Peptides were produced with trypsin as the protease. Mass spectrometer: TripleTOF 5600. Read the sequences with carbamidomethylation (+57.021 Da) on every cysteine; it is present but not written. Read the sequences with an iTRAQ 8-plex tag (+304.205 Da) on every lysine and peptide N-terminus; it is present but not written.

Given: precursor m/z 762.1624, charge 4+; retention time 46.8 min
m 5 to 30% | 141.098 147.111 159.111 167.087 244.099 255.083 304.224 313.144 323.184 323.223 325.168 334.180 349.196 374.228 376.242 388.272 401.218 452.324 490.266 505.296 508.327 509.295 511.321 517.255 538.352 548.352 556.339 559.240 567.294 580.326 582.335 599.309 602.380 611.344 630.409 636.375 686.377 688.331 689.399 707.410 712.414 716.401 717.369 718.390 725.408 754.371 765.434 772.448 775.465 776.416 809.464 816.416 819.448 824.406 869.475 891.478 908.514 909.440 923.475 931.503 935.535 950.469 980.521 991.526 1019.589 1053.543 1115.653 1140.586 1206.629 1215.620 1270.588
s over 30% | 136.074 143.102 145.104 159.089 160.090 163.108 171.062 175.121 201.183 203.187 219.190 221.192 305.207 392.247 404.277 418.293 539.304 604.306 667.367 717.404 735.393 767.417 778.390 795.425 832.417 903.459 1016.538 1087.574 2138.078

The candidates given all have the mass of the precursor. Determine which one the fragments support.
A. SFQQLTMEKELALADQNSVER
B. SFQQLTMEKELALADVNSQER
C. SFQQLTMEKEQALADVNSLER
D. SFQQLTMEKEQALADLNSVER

D, sequence SFQQLTMEKEQALADLNSVER. Count the b and y ions that match: 11 for A, 9 for B, 13 for C and 15 for D.

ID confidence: very likely
Assigned peaks: 175.12: y_1; 392.25: b_1; 490.27: y_4; 511.32: a_2; 539.30: b_2; 599.31: y_11-18(2+); 604.31: y_5; 667.37: b_3; 778.39: b_4-17; 795.43: b_4; 819.45: internal-EKEQ; 832.42: y_7; 891.48: b_5-17; 903.46: y_8; 908.51: b_5; 1016.54: y_9; 1087.57: y_10; 1140.59: b_7; 1215.62: y_11; 2138.08: y_16